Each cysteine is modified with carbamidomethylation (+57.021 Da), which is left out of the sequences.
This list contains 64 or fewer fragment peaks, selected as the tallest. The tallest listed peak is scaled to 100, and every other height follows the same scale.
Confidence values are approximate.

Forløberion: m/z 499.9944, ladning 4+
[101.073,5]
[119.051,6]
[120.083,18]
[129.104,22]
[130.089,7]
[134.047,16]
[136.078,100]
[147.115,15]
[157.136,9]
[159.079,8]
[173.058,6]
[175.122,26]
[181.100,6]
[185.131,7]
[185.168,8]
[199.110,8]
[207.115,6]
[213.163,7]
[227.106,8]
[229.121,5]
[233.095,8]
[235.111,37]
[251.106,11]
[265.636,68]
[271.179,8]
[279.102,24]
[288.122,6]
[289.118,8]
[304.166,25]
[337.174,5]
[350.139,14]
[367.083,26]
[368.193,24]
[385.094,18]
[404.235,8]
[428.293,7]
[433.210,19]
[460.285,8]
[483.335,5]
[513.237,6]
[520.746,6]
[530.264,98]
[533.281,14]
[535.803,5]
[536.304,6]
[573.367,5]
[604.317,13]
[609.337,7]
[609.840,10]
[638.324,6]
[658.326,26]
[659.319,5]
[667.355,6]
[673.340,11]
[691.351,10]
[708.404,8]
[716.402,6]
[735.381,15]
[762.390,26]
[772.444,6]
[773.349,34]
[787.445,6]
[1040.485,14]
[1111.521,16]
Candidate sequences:
1. KGFAEASAYDAIDGAPEER	confident
Mods: none
Calculated mass: 1995.9174 Da
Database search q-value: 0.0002
Source protein: Elongation factor Tu (tuf, A0A1D2KGU1)
Species: Brochothrix thermosphacta
Peaks accounted for:
y(1): 175.122
y(2): 304.166
y(3): 433.210
y(4): 530.264
y(4)++: 265.636
y(6): 658.326
y(7): 773.349
b(4): 404.235
b(5): 533.281
b(6): 604.317
b(7): 691.351
b(8): 762.390
b(10): 1040.485
b(10)++: 520.746
b(11): 1111.521
y(4)-NH3: 513.237
b(7)-H2O: 673.340
b(7)-H2O++: 337.174
int AI-CO: 157.136
int AS: 159.079
int DG: 173.058
int AI: 185.131
int PE-CO: 199.110
int AY-CO: 207.115
int PE: 227.106
int ID: 229.121
int AY: 235.111
int YD-CO: 251.106
int YD: 279.102
int EAS: 288.122
int AYD: 350.139
imm(F): 120.083
imm(Y): 136.078

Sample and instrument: The sample: material: bacterial cells; medium: meat simulation medium; time: exponential growth phase. Protein cleavage by trypsin. For these measurements the instrument was Q Exactive HF-X and fragmentation was done by HCD.